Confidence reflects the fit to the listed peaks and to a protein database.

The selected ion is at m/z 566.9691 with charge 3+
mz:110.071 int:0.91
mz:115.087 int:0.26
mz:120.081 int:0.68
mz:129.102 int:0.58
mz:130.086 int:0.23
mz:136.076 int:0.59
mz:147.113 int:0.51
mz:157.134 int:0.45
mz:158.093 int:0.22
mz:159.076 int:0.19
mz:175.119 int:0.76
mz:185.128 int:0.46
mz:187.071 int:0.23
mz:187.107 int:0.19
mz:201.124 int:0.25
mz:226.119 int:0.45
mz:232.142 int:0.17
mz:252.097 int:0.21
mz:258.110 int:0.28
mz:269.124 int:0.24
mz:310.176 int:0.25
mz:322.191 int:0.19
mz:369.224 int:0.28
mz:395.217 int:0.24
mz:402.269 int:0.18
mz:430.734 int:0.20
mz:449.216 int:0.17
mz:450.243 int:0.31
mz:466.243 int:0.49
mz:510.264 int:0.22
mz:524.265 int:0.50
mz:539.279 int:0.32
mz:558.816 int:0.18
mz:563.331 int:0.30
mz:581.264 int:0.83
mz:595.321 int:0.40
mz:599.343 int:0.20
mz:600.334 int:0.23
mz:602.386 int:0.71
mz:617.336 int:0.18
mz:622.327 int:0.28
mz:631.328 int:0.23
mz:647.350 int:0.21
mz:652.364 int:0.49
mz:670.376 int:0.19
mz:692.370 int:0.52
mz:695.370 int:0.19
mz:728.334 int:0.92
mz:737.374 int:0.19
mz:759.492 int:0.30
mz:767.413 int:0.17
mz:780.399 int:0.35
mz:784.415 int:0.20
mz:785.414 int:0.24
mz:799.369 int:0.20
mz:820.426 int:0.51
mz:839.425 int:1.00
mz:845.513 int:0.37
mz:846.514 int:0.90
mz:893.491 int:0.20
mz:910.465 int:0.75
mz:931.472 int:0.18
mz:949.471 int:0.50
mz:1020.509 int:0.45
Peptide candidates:
1. (+26)-RLLEGEDAHLTQYK | 0.60
Neutral mass: 1697.885 Da
Peak annotations: y_1 147.113 | y_2 310.176 | y_4 539.279 | y_5 652.364 | y_6^2 395.217 | y_7^2 430.734 | b_7 839.425 | b_8 910.465 | b_9^2 524.265 | b_11^2 631.328 | y_1-H2O 129.102 | y_1-NH3 130.086 | b_11-H2O^2 622.327 | immonium H 110.071 | immonium Y 136.076

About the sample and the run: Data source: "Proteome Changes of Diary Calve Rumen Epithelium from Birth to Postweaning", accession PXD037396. The analysed material came from Bos taurus. The sample: strain: Holstein; material: rumen epithelium. The digestion used trypsin. The measurements used Q Exactive HF as the mass spectrometer and HCD for fragmentation.